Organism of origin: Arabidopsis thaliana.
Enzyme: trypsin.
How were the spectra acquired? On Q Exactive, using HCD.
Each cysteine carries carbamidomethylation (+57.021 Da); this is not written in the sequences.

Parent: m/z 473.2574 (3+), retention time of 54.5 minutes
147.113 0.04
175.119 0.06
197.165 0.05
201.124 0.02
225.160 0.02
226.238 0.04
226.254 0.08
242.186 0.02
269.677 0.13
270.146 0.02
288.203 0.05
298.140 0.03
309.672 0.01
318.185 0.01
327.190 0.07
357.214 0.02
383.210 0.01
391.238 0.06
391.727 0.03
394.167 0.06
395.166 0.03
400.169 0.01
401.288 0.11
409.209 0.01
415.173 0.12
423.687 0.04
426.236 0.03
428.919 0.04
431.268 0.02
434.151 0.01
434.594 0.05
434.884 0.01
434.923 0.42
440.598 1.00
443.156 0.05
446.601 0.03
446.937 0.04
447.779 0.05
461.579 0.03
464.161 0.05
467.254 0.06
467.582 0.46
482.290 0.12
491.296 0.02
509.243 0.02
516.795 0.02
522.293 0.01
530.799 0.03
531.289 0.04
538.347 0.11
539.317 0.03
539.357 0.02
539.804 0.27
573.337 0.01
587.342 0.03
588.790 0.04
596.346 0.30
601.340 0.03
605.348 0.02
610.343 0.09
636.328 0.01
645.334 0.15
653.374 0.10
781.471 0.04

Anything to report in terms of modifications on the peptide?
Yes. Mods: phosphorylation on S4.

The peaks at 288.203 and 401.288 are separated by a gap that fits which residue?
It works out to 113.085, which fits leucine or isoleucine (L/I) (residue mass 113.084).

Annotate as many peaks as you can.
175.119 y1
288.203 y2
401.288 y3
538.347 y4
269.677 y4(2+)
653.374 y5
327.190 y5(2+)
781.471 y6
391.238 y6(2+)
447.779 y7(2+)
588.790 y9(2+)
645.334 y10(2+)
242.186 b2
357.214 b3
509.243 b8(2+)
318.185 y5-H2O(2+)
482.290 y8-H3PO4(2+)
539.804 y9-H3PO4(2+)
596.346 y10-H3PO4(2+)
636.328 y10-H2O(2+)
225.160 b2-NH3
426.236 b4-H3PO4
539.317 b5-H3PO4
391.727 b7-H3PO4(2+)
516.795 b9-H3PO4(2+)
573.337 b10-H3PO4(2+)
440.598 p-H3PO4(3+)
467.254 p-H2O(3+)
467.582 p-NH3(3+)

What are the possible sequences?
- KLDS[Phospho]IKDHLLR (secure)

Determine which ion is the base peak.
mz=440.598; ion=p-H3PO4(3+); description=the whole peptide after loss of phosphoric acid

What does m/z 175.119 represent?
The peak at m/z 175.119 is y1: the last residue (R), charge 1+.

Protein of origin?
At1g01440 (At1g01440, Q6NQ63), residues 91 to 101 (shared; other genes: 2).

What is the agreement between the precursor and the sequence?
The calculated value is m/z 473.2569, and the resulting error is +1.0 ppm.